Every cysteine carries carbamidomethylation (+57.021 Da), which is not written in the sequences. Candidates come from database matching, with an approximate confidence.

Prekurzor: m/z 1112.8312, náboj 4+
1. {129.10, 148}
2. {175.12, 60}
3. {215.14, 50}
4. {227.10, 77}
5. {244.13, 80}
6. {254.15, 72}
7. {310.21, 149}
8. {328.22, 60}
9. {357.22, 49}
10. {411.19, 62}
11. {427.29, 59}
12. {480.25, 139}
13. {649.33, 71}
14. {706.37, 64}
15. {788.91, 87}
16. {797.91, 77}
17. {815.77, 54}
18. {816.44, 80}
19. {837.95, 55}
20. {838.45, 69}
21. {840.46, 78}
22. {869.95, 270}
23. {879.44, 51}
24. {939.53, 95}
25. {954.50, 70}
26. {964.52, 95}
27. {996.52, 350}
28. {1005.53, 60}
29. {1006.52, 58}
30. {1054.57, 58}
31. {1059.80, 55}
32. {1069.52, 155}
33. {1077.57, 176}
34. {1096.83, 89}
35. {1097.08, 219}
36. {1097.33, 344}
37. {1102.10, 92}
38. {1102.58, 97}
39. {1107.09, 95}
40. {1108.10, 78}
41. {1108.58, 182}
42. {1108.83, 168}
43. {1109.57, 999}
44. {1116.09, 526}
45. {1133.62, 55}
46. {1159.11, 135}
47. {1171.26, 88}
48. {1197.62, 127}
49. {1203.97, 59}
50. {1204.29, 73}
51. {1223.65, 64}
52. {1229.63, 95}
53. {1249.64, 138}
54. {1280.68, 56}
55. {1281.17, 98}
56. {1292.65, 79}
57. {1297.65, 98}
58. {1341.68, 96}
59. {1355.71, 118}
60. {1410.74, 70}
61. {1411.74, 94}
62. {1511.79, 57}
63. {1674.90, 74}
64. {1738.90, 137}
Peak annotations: y(1) +R at 175.12, y(7) at 954.50, y(8) +D at 1069.52, y(9) +K at 1197.62, y(11)++ +TI at 706.37, y(14) +PTE at 1738.90, y(14)++ at 869.95, y(17)++ +PGV at 996.52, y(19)++ +PE at 1109.57, y(20)++ +V at 1159.11, y(21)+++ +K at 815.77, y(22)++ +D at 1280.68, b(2) +LT at 215.14, b(3) +L at 328.22, b(4) +V at 427.29, b(7) +FEH at 840.46, b(8) +V at 939.53, b(9) +D at 1054.57, b(11) +QD at 1297.65, b(11)++ at 649.33, b(12) +L at 1410.74, b(13) +T at 1511.79, b(19)++ at 1116.09, b(24)++ at 1355.71, y(8)-CH4SO at 1005.53, y(9)-CH4SO at 1133.62, y(14)-CH4SO at 1674.90, y(14)-CH4SO++ at 837.95, y(17)-CH4SO++ at 964.52, y(19)-CH4SO++ at 1077.57, b(3)-H2O at 310.21, b(14)-H2O++ at 797.91, b(15)-H2O++ at 879.44, b(19)-H2O++ at 1107.09, parent-CH4SO++++ at 1096.83, parent-NH3++++ at 1108.58, int(PE) at 227.10, int(DK) at 244.13, int(PGV) at 254.15, int(LDK) at 357.22, int(PEPGV) at 480.25, y(14)-CH4SO++ isotope at 838.45, parent-CH4SO++++ isotope at 1097.08, parent-CH4SO++++ 2nd isotope at 1097.33, parent-NH3++++ isotope at 1108.83, y(22)++ isotope at 1281.17, b(12) isotope at 1411.74
Top candidate: LTLVFEHVDQDLTTYLDKVPEPGVPTETIKDMM(ox)FQLLR, uncertain, 60%; LTLVFEHVDQDLTTYLDKVPEPGVPTETIKDM(ox)MFQLLR, outside chance, 35%
Protein: Cyclin-dependent kinase 6 (CDK6, Q00534) | Taxon: Homo sapiens | Observed mass: 4447.296 Da

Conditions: The biological source of the sample is Homo sapiens. Cleavage enzyme: trypsin. Fragment ions were generated by HCD.